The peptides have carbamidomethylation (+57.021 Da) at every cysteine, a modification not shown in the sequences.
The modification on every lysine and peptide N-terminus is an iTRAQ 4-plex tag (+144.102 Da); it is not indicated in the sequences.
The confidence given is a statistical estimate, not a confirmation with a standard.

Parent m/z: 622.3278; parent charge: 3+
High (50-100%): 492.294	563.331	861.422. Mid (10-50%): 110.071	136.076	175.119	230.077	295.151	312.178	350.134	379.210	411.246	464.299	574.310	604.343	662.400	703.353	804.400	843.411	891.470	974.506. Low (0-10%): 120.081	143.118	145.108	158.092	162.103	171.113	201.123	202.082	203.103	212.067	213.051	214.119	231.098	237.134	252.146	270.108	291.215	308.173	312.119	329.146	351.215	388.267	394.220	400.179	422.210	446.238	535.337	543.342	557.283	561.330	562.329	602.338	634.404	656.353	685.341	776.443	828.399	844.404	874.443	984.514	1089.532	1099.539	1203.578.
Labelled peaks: 175.12 [y(1)], 312.18 [y(2)], 411.25 [y(3)], 574.31 [y(4)], 703.35 [y(5)], 804.40 [y(6)], 861.42 [y(7)], 974.51 [y(8)], 1089.53 [y(9)], 1203.58 [y(10)], 308.17 [b(1)], 379.21 [b(2)], 492.29 [b(3)], 563.33 [b(4)], 662.40 [b(5)], 776.44 [b(6)], 891.47 [b(7)], 158.09 [y(1)-NH3], 295.15 [y(2)-NH3], 394.22 [y(3)-NH3], 557.28 [y(4)-NH3], 685.34 [y(5)-H2O], 843.41 [y(7)-H2O], 422.21 [y(7)-H2O 2+], 874.44 [b(7)-NH3], 351.22 [a(2)], 464.30 [a(3)], 535.34 [a(4)], 634.40 [a(5)], 143.12 [AV-CO internal], 171.11 [AV internal], 202.08 [ND-CO internal], 203.10 [TE-CO internal], 214.12 [VN internal], 230.08 [ND internal], 231.10 [TE internal], 237.13 [VH internal], 329.15 [VND internal], 110.07 [imm H], 136.08 [imm Y], 145.11 [cleaved tag]
Sequences that fit:
- YAIAVNDLGTEYVHR (secure)
Molecular formula: C81[13C]3H129N22[15N]O25
Intensity explained: 84%
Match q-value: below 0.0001
Taxon: Mus musculus
Neutral mass: 1863.962 Da
Order taken from the database: none

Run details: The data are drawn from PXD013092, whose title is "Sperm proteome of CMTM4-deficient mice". Biological source: Mus musculus. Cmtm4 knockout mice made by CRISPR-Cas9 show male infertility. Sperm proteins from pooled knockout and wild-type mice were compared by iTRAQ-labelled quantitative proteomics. Conditions of this sample: material: sperm; itraq mix: Cmtm4 knockout and wild type. Digestion was done with trypsin. Instrument used: Q Exactive.